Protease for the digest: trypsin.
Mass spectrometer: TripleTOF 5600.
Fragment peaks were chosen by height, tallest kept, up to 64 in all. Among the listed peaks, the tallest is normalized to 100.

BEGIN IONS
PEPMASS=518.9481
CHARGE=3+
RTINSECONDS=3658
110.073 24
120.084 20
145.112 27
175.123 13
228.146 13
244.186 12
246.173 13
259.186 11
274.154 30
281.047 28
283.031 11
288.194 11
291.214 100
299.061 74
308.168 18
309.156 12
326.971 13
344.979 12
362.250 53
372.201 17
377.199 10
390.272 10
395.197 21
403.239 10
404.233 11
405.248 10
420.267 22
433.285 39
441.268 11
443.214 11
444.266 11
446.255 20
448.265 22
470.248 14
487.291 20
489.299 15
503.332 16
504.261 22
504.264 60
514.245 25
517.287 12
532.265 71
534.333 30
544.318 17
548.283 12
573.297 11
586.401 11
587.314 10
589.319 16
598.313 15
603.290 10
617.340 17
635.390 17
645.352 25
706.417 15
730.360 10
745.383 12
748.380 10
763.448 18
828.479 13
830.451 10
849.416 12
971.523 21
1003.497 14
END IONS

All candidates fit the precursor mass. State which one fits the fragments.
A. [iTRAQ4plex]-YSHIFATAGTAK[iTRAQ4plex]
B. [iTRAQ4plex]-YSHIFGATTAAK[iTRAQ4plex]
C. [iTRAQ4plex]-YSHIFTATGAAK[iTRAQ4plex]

Choice B ([iTRAQ4plex]-YSHIFGATTAAK[iTRAQ4plex]).

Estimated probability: 99%
Fragment ions:
| m/z | ion |
|---|---|
| 110.073 | immonium H |
| 120.084 | immonium F |
| 291.214 | y1 |
| 308.168 | b1 |
| 362.250 | y2 |
| 377.199 | b2-H2O |
| 395.197 | b2 |
| 433.285 | y3 |
| 504.264 | a3 |
| 514.245 | b3-H2O |
| 532.265 | b3 |
| 534.333 | y4 |
| 635.390 | y5 |
| 645.352 | b4 |
| 706.417 | y6 |
| 763.448 | y7 |
| 1003.497 | b8-H2O |